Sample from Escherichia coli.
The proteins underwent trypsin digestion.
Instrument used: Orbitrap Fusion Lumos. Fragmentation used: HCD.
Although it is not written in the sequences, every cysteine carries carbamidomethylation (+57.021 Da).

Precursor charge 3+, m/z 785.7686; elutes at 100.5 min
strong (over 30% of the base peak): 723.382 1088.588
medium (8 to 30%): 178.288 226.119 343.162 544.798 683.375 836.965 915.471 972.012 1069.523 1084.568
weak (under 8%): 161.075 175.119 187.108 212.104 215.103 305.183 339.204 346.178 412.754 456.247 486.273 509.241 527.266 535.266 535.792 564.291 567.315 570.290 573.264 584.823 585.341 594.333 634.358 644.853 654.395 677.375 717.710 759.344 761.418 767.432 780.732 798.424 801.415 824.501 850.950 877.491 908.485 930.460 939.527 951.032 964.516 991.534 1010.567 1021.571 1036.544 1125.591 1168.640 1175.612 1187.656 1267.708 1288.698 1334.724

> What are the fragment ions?
ion	m/z
y9	1088.588
y9 2+	544.798
y15 2+	836.965
b6	683.375
int(PGA)	226.119
b3	343.162
b10	1021.571
b12	1267.708
b11	1168.640
y4	564.291
b9	908.485
int(PGALFV)	585.341
y5	677.375
int(LPGA)	339.204
b4	456.247
y8	991.534
b2	215.103
y10 2+	594.333
y1	175.119
y10	1187.656
a2	187.108
y7	877.491
b5	570.290
int(PGALF)	486.273
y9-H2O 2+	535.792
y11	1334.724

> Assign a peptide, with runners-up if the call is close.
DVQINLPGALFVPNSLLNQFR
Confidence in the match: confident
Further peaks fit a co-eluting peptide: GMPQIEVTFDIDADGILHVSAK, 3+, precursor 786.07. Ions: y3 305.183, b5 527.266, y6 654.395, y8 824.501, y9 939.527, y10 1010.567, y11 1125.591